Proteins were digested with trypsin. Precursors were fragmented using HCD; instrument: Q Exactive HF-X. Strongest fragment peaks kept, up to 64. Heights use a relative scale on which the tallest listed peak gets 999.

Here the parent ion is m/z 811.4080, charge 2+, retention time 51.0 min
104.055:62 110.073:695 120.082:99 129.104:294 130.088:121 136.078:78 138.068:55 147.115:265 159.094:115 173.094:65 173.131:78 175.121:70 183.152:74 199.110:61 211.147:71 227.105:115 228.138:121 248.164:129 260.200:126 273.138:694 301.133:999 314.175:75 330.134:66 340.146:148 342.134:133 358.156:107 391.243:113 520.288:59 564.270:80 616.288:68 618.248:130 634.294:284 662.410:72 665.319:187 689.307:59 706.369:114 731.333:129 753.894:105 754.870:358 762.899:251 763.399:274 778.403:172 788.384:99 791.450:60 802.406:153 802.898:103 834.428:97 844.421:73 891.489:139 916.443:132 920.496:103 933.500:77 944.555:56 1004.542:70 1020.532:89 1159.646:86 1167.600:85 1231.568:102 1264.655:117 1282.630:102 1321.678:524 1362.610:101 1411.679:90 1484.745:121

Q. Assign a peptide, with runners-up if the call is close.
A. {"HYGPYAVQWEMLK": "99%"}

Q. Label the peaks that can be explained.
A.
mz,ion
147.12,y1 +K
260.20,y2 +L
391.24,y3 +M
520.29,y4 +E
706.37,y5 +W
834.43,y6 +Q
933.50,y7 +V
1004.54,y8 +A
1167.60,y9 +Y
1264.66,y10 +P
1321.68,y11 +G
1484.75,y12 +Y
301.13,b2 +HY
358.16,b3 +G
689.31,b6 +PYA
788.38,b7 +V
916.44,b8 +Q
1231.57,b10 +WE
616.29,b10++
1362.61,b11 +M
129.10,y1-H2O
130.09,y1-NH3
340.15,b3-H2O
273.14,a2
802.41,precursor-H2O++
802.90,precursor-NH3++
228.14,internal VQ
104.06,Imm-M
110.07,Imm-H
136.08,Imm-Y
159.09,Imm-W

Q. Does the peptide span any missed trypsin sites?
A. No, none.

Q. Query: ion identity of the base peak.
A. m/z 301.133, ion b2, the first 2 residues (HY), charge 1+.